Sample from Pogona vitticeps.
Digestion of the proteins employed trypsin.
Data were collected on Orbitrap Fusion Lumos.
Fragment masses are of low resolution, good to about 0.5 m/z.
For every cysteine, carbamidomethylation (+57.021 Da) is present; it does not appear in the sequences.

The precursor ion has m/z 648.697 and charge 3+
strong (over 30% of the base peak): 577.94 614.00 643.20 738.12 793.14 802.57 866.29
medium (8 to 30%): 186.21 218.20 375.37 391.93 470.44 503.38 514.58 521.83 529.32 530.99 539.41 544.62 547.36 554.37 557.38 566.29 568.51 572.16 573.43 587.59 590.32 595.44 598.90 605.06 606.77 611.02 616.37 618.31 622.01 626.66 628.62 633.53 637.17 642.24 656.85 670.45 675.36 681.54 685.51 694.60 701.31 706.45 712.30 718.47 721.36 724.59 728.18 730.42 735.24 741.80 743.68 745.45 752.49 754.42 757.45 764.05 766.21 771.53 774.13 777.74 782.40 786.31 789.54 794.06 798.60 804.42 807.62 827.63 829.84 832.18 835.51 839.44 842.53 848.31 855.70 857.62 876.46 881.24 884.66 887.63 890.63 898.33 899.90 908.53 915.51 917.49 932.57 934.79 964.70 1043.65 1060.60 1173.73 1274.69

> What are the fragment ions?
186.21: a2, 218.20: y2, 470.44: b4, 530.99: y9²⁺, 547.36: y5, 557.38: b5, 577.94: y15³⁺, 587.59: y10²⁺, 670.45: b6, 675.36: y6, 694.60: y12²⁺, 738.12: y13²⁺, 764.05: b13²⁺, 771.53: b7, 793.14: y14-H2O²⁺, 804.42: y7, 807.62: b14²⁺, 866.29: y15²⁺, 884.66: b8, 915.51: y16²⁺ or y8-NH3, 932.57: y8, 1060.60: y9, 1173.73: y10, 1274.69: y11

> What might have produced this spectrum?
* NVKQSITLQQEKESIAK, high, 99%

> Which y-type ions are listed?
y2, y5, y6, y7, y8, y9, y10, y11, y12, y13 and y15.

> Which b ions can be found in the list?
b4, b5, b6, b7, b8, b13 and b14.